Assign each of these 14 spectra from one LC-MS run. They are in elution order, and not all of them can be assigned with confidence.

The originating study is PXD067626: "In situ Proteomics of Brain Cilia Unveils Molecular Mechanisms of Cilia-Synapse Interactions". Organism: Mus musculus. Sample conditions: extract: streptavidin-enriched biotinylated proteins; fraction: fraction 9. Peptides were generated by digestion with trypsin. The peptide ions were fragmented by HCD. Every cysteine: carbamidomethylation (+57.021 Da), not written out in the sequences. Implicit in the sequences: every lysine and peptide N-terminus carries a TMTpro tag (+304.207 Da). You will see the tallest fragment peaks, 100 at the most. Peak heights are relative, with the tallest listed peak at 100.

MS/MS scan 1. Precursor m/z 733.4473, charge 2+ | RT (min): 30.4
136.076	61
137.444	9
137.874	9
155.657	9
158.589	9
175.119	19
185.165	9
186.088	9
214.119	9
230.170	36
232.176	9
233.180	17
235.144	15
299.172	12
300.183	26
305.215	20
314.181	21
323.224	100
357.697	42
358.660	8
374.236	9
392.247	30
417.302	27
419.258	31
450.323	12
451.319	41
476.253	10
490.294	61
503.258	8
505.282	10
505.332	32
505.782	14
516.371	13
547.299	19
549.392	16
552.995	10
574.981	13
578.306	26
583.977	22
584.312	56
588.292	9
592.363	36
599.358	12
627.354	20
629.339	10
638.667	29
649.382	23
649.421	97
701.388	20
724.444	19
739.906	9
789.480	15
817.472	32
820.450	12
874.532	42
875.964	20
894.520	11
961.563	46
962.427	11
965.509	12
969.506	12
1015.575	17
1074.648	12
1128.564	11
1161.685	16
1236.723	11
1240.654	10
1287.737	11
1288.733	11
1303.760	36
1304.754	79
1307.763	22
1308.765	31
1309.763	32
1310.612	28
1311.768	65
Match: SISGPAPTK (prob. 99%)
PTMs: only the fixed ones
Formula: C53[13C]14H114N12[15N]4O19
Precursor error: +0.2 ppm
Intensity explained: 26%
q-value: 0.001
From protein: Synapsin-1 (Syn1, O88935)
Taxon: Mus musculus
Interpreted peaks: y1 (451.319); y3 (649.421); y6 (874.532); y7 (961.563); y8 (1074.648); b1 (392.247); b2 (505.332); b3 (592.363); b4 (649.382); b6 (817.472); b8 (1015.575); a6 (789.480); prec-18^2+ (724.444); intact tag (305.215)

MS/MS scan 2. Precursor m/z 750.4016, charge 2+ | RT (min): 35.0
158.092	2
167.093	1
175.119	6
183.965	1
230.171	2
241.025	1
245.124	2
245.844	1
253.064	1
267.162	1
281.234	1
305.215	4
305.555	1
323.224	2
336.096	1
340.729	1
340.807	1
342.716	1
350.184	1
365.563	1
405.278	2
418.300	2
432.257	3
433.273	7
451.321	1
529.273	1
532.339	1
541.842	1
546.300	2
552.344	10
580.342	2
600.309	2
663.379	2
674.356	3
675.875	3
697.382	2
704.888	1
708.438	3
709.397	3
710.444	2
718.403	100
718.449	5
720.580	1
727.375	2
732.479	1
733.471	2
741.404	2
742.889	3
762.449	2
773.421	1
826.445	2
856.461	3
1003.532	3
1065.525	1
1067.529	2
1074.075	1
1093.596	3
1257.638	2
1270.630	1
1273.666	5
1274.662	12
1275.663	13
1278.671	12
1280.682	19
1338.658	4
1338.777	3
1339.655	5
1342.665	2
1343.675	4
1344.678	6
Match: QFM(+15.99)VQNGLSR (prob. 95%)
PTMs: oxidation on M3
Formula: C58[13C]7H107N17[15N]2O19S
Precursor error: -0.0 ppm
Intensity explained: 52%
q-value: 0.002
Interpreted peaks: y1 (175.119); y4 (432.257); y5 (546.300); y6 (674.356); y7 (773.421); y9 (1067.529); b1 (433.273); b2 (580.342); b3 (727.375); b4 (826.445); y1-17 (158.092); y2-17 (245.124); y5-17 (529.273); y8-64 (856.461); y9-64 (1003.532); b3-64 (663.379); b4-64 (762.449); a1 (405.278); a2 (552.344); prec-64^2+ (718.403); prec-18^2+ (741.404); intact tag (305.215)

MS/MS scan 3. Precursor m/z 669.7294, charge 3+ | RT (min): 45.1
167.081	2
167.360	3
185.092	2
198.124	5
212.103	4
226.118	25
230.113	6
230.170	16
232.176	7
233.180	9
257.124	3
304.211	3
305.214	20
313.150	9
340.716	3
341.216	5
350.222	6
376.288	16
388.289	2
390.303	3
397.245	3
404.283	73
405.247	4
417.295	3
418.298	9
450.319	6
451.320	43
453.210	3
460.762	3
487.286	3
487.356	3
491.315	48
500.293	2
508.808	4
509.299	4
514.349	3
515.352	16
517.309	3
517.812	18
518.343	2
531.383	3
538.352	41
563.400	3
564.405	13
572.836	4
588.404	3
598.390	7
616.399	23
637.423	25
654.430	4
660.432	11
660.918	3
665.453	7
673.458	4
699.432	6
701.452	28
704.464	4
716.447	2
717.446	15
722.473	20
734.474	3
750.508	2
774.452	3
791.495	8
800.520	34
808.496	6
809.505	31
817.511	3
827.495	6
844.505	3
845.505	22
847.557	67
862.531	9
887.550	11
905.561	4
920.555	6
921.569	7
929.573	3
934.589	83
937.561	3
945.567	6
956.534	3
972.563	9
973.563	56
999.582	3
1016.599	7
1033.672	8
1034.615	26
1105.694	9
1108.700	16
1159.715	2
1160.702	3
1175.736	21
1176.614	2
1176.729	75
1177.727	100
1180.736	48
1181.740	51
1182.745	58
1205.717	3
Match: PLTTQQPQSGTLK (prob. 99%)
PTMs: only the fixed ones
Formula: C76[13C]14H153N19[15N]4O27
Precursor error: +0.3 ppm
Intensity explained: 27%
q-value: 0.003
From protein: Synapsin-2 (Syn2, Q64332)
Taxon: Mus musculus
Interpreted peaks: y1 (451.320); y2 (564.405); y3 (665.453); y4 (722.473); y5 (809.505); y6 (937.561); y7 (1034.615); y7^2+ (517.812); b2 (515.352); b3 (616.399); b4 (717.446); b5 (845.505); b6 (973.563); y4-18 (704.464); y5-18 (791.495); y7-18 (1016.599); y7-18^2+ (508.808); y7-17^2+ (509.299); y8-18^2+ (572.836); b3-18 (598.390); b4-18 (699.432); b5-18 (827.495); b6-17 (956.534); a2 (487.356); a3 (588.404); a5 (817.511); a6 (945.567); internal-PQS (313.150); intact tag (305.214)

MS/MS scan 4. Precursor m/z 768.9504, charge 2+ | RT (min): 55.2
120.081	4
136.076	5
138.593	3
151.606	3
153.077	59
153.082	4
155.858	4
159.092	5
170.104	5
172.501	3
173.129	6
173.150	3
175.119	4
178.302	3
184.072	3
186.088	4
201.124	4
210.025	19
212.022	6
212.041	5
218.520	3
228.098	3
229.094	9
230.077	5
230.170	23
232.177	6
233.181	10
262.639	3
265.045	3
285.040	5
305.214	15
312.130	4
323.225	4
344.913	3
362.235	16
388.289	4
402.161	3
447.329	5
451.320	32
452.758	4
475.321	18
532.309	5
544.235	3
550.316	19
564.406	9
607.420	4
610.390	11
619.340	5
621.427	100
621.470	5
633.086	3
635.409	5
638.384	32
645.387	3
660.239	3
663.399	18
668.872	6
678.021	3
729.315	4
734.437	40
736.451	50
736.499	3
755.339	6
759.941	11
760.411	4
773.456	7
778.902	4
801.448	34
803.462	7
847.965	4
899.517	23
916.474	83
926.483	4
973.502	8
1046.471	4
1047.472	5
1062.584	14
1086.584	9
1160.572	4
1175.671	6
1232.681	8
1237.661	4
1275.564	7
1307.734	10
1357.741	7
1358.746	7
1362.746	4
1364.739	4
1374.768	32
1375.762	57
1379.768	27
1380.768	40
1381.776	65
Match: GLYYDGLK (prob. 99%)
PTMs: only the fixed ones
Formula: C60[13C]14H115N11[15N]4O19
Precursor error: +1.2 ppm
Intensity explained: 42%
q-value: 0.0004
Interpreted peaks: y1 (451.320); y2 (564.406); y3 (621.427); y4 (736.451); y5 (899.517); y6 (1062.584); y7 (1175.671); b1 (362.235); b2 (475.321); b3 (638.384); b4 (801.448); b5 (916.474); b6 (973.502); b7 (1086.584); a2 (447.329); a3 (610.390); a4 (773.456); prec-18^2+ (759.941); immonium Y (136.076); intact tag (305.214)

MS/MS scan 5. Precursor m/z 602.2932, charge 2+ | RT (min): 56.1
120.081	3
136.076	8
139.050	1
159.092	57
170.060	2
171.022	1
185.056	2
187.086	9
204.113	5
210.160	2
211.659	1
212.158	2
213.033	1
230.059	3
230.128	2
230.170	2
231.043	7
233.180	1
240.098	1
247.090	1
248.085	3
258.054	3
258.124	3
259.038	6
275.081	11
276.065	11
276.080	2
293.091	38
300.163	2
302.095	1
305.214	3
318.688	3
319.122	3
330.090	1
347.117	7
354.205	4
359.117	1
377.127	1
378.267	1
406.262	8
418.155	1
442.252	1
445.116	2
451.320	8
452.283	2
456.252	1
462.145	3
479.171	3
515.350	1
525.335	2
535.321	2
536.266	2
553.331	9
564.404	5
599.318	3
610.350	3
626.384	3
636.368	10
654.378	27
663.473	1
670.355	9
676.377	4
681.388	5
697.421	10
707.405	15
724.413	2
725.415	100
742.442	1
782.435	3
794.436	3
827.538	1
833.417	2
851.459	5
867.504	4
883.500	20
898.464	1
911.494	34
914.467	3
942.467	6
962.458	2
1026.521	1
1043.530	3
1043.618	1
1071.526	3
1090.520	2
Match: TFTAWCN (prob. 99%)
PTMs: only the fixed ones
Formula: C48[13C]7H79N11[15N]2O15S
Precursor error: +0.3 ppm
Intensity explained: 71%
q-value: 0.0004
Interpreted peaks: y2 (293.091); y3 (479.171); b1 (406.262); b2 (553.331); b3 (654.378); b4 (725.415); b5 (911.494); b6 (1071.526); y2-18 (275.081); y2-17 (276.065); y3-17 (462.145); b2-18 (535.321); b3-18 (636.368); b4-18 (707.405); a1 (378.267); a2 (525.335); a3 (626.384); a4 (697.421); a5 (883.500); a6 (1043.530); internal-AW-28 (230.128); internal-AW (258.124); internal-WC-28 (319.122); internal-WC (347.117); internal-AWC (418.155); immonium F (120.081); immonium W (159.092); intact tag (305.214)

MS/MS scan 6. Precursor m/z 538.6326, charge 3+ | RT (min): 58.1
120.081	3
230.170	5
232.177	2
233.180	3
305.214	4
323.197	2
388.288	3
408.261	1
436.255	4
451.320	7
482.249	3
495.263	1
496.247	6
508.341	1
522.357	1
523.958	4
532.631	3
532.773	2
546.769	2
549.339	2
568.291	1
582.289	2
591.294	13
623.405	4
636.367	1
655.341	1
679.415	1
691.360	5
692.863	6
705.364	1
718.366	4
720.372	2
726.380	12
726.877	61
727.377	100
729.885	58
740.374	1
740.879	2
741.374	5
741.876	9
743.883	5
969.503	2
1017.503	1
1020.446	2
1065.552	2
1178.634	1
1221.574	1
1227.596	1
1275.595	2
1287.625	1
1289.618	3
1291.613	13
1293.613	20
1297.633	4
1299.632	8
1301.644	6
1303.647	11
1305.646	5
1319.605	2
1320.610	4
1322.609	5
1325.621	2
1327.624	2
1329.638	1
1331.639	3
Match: MIGFSETAK + a sodium ion in place of a proton (+21.982 Da) (site open) (prob. 40%); else another sequence or form (prob. 60%)
Interpreted peaks: y1 (451.320); y2 (522.357); y3 (623.405); y7 (1065.552); y8 (1178.634); b1 (436.255); b2 (549.339); a1 (408.261); prec-18^3+ (532.631); immonium F (120.081); intact tag (305.214)

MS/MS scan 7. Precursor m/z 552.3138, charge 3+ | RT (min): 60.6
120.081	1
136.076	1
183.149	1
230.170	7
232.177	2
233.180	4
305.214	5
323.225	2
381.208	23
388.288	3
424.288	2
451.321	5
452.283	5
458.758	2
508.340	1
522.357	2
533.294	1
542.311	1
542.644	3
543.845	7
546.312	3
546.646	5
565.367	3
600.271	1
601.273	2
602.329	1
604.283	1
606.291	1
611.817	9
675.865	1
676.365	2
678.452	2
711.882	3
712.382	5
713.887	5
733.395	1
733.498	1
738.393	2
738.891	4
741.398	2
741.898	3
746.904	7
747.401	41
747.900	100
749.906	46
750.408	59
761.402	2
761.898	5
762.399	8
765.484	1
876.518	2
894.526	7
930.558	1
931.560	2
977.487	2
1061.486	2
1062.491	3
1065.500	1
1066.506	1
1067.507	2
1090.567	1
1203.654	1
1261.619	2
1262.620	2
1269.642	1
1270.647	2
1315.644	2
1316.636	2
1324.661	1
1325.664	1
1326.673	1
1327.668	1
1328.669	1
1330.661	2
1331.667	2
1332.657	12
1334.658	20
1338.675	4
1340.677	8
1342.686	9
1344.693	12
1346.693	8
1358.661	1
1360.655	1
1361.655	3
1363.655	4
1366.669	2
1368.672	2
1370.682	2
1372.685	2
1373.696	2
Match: no reliable match

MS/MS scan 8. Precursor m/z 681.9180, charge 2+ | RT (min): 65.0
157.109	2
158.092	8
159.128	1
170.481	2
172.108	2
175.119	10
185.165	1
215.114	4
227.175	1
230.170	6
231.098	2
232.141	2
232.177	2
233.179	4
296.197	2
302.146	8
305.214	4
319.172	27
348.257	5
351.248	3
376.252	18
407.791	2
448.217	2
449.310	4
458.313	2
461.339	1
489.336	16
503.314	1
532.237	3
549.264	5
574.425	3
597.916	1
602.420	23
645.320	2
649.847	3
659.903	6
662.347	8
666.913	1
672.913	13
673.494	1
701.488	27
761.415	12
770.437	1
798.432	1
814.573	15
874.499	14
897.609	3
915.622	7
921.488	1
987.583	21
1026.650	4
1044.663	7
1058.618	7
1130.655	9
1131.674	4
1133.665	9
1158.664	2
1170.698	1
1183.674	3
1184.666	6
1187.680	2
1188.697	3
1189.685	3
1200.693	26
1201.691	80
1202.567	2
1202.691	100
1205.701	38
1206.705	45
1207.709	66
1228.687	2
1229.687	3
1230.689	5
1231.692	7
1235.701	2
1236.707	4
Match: ALIVLTESGR (prob. 99%)
PTMs: only the fixed ones
Formula: C54[13C]7H108N14[15N]2O18
Precursor error: +0.8 ppm
Intensity explained: 36%
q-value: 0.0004
From protein: Isoform M1 of Pyruvate kinase PKM (Pkm, P52480-2)
Taxon: Mus musculus
Interpreted peaks: y1 (175.119); y2 (232.141); y3 (319.172); y4 (448.217); y5 (549.264); y6 (662.347); y7 (761.415); y8 (874.499); y9 (987.583); b1 (376.252); b2 (489.336); b3 (602.420); b4 (701.488); b5 (814.573); b6 (915.622); b7 (1044.663); y1-18 (157.109); y1-17 (158.092); y2-17 (215.114); y3-17 (302.146); y5-17 (532.237); y6-17 (645.320); b6-18 (897.609); b7-18 (1026.650); b9-18 (1170.698); a1 (348.257); a2 (461.339); a3 (574.425); a4 (673.494); prec-18^2+ (672.913); intact tag (305.214)

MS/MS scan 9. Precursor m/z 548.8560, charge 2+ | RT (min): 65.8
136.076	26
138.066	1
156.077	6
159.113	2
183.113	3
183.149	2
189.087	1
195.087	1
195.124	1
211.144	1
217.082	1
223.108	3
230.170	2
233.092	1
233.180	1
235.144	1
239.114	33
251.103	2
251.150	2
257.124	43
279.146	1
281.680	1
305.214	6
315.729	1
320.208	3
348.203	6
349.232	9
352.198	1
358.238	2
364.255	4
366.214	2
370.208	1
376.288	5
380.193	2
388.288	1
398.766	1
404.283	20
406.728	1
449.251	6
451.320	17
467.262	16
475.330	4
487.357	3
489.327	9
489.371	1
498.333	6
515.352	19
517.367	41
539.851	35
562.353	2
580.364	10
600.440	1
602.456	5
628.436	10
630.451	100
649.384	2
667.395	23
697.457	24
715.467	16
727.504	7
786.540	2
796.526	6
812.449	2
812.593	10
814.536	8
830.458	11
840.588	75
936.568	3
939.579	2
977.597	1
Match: VLIPLHT (prob. 99%)
PTMs: only the fixed ones
Formula: C46[13C]7H90N10[15N]2O12
Precursor error: -0.2 ppm
Intensity explained: 62%
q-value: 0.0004
From protein: Serine/threonine-protein phosphatase 2A 56 kDa regulatory subunit epsilon isoform (Ppp2r5e, Q61151)
Taxon: Mus musculus
Interpreted peaks: y2 (257.124); y3 (370.208); y4 (467.262); b1 (404.283); b2 (517.367); b3 (630.451); b4 (727.504); b5 (840.588); b6^2+ (489.327); y2-18 (239.114); y3-18 (352.198); y4-18 (449.251); a1 (376.288); a2 (489.371); a3 (602.456); a5 (812.593); prec-18^2+ (539.851); internal-IP-28 (183.149); internal-IP (211.144); internal-LH (251.150); internal-PLH (348.203); intact tag (305.214)

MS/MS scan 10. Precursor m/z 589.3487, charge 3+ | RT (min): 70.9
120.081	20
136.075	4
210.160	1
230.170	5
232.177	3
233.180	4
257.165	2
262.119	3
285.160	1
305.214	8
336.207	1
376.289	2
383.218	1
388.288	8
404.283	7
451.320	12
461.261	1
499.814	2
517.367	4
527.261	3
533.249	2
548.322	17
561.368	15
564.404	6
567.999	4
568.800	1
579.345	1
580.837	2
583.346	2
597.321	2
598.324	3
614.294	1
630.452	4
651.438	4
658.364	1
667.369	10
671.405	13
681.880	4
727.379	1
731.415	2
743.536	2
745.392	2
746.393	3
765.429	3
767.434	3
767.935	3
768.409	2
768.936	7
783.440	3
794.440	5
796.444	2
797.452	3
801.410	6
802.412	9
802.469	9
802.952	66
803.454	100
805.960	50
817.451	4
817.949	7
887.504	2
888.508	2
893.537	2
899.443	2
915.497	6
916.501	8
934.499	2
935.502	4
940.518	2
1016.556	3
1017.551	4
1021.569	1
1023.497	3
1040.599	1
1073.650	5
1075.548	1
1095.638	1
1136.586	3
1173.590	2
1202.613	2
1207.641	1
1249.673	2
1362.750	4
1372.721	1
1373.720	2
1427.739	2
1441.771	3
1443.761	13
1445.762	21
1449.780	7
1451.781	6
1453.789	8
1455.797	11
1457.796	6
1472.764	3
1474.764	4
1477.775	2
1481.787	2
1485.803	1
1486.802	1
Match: VLLLSQDYGK plus a sodium ion in place of a proton (+21.982 Da), site not determined (prob. 40%); else another sequence or form (prob. 60%)
Interpreted peaks: y1 (451.320); y3 (671.405); y3^2+ (336.207); y6 (1023.497); y7 (1136.586); y7^2+ (568.800); y8 (1249.673); y9 (1362.750); y9^2+ (681.880); b1 (404.283); b2 (517.367); b3 (630.452); b4 (743.536); b7 (1095.638); a1 (376.289); prec-18^3+ (583.346); immonium Y (136.075); intact tag (305.214)

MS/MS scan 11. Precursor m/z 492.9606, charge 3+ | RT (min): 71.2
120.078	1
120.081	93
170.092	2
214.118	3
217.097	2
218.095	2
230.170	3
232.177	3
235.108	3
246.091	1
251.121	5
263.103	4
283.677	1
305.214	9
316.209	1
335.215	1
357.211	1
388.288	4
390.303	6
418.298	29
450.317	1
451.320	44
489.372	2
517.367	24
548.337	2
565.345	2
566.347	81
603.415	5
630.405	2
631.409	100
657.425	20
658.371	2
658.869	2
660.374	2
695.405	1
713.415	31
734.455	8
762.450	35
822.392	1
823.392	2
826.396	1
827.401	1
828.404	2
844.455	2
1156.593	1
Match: LVNMFDK as its M+2 isotope (prob. 99%)
PTMs: only the fixed ones
Formula: C55[13C]14H113N11[15N]4O17S
Intensity explained: 89%
From protein: Chaperone Ric-8A (Ric8a, Q3TIR3)
Taxon: Mus musculus
Interpreted peaks: y1 (451.320); y2 (566.347); y2^2+ (283.677); y3 (713.415); y3^2+ (357.211); y4 (844.455); b1 (418.298); b2 (517.367); b3 (631.409); b4 (762.450); y2-18 (548.337); y3-18 (695.405); a1 (390.303); a2 (489.372); a3 (603.415); a4 (734.455); internal-VN (214.118); internal-NM-28 (218.095); internal-FD-28 (235.108); internal-NM (246.091); internal-FD (263.103); immonium F (120.081); intact tag (305.214)

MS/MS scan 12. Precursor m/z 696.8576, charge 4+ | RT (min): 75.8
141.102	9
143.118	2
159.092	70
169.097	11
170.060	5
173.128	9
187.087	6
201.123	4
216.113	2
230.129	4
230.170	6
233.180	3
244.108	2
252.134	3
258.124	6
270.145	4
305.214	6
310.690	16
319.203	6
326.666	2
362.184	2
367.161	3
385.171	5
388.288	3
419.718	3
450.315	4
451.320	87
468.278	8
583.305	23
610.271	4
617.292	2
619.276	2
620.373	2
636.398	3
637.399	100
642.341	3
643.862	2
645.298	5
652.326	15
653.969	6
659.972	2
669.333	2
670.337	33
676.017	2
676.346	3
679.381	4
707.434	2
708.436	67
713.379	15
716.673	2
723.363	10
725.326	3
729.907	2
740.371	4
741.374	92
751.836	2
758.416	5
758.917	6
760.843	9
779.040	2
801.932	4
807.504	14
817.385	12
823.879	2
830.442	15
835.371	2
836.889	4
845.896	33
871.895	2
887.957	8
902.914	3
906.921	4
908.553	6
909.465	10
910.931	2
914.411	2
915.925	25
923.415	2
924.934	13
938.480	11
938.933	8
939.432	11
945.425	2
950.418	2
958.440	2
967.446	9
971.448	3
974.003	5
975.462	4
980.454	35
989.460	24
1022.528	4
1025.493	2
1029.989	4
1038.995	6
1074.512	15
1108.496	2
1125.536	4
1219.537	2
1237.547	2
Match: no peptide assigned

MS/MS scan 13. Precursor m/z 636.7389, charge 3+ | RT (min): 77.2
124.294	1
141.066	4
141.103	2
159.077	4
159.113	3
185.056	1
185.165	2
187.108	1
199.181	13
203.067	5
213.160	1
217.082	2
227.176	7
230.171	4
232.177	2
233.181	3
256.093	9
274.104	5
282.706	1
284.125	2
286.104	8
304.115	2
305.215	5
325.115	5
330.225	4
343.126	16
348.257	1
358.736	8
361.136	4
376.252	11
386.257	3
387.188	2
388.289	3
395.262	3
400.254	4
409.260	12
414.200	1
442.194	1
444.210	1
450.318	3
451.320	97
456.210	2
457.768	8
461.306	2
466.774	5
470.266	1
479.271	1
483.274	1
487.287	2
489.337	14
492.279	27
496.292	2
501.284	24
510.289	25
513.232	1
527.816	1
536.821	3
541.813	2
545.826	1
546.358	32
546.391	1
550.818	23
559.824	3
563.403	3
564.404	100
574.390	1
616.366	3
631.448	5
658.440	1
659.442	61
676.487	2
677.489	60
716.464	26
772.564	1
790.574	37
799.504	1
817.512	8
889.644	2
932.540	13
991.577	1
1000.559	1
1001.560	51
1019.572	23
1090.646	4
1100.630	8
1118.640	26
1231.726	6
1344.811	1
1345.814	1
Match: ALGIGTDSVILIK (prob. 99%)
PTMs: only the fixed ones
Formula: C75[13C]14H156N16[15N]4O24
Precursor error: -0.2 ppm
Intensity explained: 75%
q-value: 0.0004
From protein: Glutamate decarboxylase 2 (Gad2, P48320)
Taxon: Mus musculus
Interpreted peaks: y1 (451.320); y2 (564.404); y2^2+ (282.706); y3 (677.489); y4 (790.574); y5 (889.644); b1 (376.252); b2 (489.337); b3 (546.358); b4 (659.442); b5 (716.464); b6 (817.512); b7 (932.540); b8 (1019.572); b9 (1118.640); b10 (1231.726); b11 (1344.811); y2-18 (546.391); y4-18 (772.564); b6-18 (799.504); b8-18 (1001.560); b9-18 (1100.630); a1 (348.257); a4 (631.448); a8 (991.577); a9 (1090.646); internal-GT-18 (141.066); internal-GT (159.077); internal-SV-28 (159.113); internal-DS-18 (185.056); internal-VI-28 (185.165); internal-SV (187.108); internal-IL-28 (199.181); internal-DS (203.067); internal-VI (213.160); internal-TD (217.082); internal-IL (227.176); internal-GTD-18 (256.093); internal-GTD (274.104); internal-TDS-18 (286.104); internal-TDS (304.115); internal-GTDS (361.136); internal-IGTD (387.188); intact tag (305.215); b11 13C (1345.814)

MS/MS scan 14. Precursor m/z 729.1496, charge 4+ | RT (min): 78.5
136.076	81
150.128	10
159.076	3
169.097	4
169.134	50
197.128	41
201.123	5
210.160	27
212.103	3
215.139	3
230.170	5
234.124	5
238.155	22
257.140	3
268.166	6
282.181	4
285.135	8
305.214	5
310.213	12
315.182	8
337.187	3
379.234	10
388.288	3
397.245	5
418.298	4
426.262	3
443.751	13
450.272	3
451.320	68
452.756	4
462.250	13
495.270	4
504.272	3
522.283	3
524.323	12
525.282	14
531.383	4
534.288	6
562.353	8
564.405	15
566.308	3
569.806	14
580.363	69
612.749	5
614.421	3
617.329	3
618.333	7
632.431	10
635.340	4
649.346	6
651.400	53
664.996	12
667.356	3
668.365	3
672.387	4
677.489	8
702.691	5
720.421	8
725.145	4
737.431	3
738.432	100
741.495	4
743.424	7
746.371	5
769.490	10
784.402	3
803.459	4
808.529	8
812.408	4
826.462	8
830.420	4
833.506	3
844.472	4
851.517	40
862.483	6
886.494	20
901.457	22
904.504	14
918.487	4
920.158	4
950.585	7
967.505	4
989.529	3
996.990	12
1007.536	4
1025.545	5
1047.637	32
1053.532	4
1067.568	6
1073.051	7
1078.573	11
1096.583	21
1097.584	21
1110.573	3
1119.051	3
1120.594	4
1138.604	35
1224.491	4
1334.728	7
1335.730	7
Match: IITHPNFNGNTLDNDIMLIK plus a sodium ion in place of a proton (+21.982 Da), site not determined (prob. 40%); else another sequence or form (prob. 60%)
Interpreted peaks: y1 (451.320); y2 (564.405); y3 (677.489); y4 (808.529); y14^2+ (967.505); y16^2+ (1073.051); b1 (418.298); b2 (531.383); b3 (632.431); b4 (769.490); b15^2+ (996.990); b16^2+ (1053.532); b17^2+ (1119.051); y8-18^2+ (635.340); b3-18 (614.421); a4 (741.495); intact tag (305.214)